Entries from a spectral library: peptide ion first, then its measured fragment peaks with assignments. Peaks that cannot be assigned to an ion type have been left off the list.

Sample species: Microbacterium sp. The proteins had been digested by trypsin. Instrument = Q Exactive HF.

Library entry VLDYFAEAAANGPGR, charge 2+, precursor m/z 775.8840
136.076	162	imm(Y)
185.166	394	a2
213.160	185	b2
328.188	708	b3
500.255	143	y5
571.293	188	y6
642.335	614	y7
713.371	633	y8
842.418	643	y9
913.442	999	y10
1060.513	791	y11
1338.611	510	y13
Reliability: secure, 99%